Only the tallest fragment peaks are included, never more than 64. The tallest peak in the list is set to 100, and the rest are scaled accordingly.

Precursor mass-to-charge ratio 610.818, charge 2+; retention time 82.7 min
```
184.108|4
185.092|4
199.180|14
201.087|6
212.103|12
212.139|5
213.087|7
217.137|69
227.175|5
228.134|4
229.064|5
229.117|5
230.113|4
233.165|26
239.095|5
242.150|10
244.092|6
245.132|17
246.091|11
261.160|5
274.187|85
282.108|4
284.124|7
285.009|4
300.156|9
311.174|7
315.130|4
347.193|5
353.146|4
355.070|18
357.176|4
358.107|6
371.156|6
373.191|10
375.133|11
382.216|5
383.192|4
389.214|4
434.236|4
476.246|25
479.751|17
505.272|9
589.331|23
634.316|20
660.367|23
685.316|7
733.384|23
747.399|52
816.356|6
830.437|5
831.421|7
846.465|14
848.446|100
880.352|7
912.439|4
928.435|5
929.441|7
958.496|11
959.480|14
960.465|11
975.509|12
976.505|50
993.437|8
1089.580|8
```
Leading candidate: MLQTSAISDVR
Confidence: very high, 99%
Monoisotopic mass: 1219.6231 Da
Explained intensity: 61%
Protein: Dihydroorotate dehydrogenase, electron transfer subunit (pyrDII, Q8KB48)
Neutral mass: 1219.621 Da
Stretches of unproven order: V10-R11
Marked peaks:
m/z 848.446: y_8
m/z 274.187: y_2
m/z 217.137: a_2
m/z 747.399: y_7
m/z 976.505: y_9
m/z 476.246: y_4
m/z 589.331: y_5
m/z 660.367: y_6
m/z 245.132: b_2
m/z 479.751: y_9-H2O++
m/z 959.480: y_9-NH3
m/z 212.103: internal QT-H2O
m/z 958.496: y_9-H2O
m/z 242.150: internal LQ
m/z 373.191: b_3
m/z 1089.580: y_10
m/z 929.441: b_9-H2O
m/z 831.421: y_8-NH3
m/z 830.437: y_8-H2O
m/z 230.113: internal QT
m/z 389.214: y_3

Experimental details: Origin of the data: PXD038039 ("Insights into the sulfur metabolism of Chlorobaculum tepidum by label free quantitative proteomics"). The origin of the sample is Chlorobaculum tepidum TLS. The sample: material: whole cell lysate; time: 20 hours post incubation. Protein cleavage by trypsin. Fragmented using HCD.